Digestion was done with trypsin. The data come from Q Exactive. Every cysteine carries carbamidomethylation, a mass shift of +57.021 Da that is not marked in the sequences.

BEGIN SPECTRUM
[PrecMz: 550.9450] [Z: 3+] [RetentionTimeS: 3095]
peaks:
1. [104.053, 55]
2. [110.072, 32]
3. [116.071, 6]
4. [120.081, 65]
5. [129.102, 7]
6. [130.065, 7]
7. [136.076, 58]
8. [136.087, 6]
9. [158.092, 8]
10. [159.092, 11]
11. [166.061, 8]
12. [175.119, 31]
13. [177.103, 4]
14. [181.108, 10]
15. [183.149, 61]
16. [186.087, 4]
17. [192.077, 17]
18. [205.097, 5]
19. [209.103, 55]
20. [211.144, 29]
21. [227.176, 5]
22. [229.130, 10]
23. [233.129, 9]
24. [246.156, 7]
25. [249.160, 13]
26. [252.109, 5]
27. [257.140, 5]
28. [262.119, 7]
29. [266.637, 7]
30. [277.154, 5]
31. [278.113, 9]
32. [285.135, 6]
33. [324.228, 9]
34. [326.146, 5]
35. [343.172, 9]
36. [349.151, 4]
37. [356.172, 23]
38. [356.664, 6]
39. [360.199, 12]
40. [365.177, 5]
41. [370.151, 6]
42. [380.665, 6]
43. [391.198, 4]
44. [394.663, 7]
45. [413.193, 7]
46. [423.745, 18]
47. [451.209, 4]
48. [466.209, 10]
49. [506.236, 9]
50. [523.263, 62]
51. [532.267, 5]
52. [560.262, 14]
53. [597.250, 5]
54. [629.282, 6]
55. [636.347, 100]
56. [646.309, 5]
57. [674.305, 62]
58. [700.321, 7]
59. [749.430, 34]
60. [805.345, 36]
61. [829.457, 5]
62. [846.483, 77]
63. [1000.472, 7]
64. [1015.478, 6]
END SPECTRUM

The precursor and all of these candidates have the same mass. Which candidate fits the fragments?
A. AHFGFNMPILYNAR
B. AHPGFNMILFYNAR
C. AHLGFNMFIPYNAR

A - AHFGFNMPILYNAR. Matches (b and y ions) = 15 for A, 6 for B and 6 for C.

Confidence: 99%
Assignments:
ion	m/z
y5	636.35
y7	846.48
immonium F	120.08
y4	523.26
b6	674.31
internal PI-CO	183.15
immonium Y	136.08
b2	209.10
immonium M	104.05
b7	805.35
y6	749.43
immonium H	110.07
y1	175.12
internal PI	211.14
b3	356.17
y7++	423.75
b5	560.26
internal LY-CO	249.16
y3	360.20
internal FGFN	466.21
y2-NH3	229.13
a2	181.11
y3-NH3	343.17
y4-NH3	506.24
internal YN	278.11
internal PIL	324.23
y1-NH3	158.09
b7-NH3++	394.66
b4	413.19
internal FN	262.12
y2	246.16
internal HF	285.14
b9	1015.48
internal IL	227.18
internal HF-CO	257.14
internal LY	277.15
y7-NH3	829.46
a5	532.27
internal FG	205.10
a6	646.31
internal YNA	349.15
internal NA	186.09
internal FG-CO	177.10
internal LYN	391.20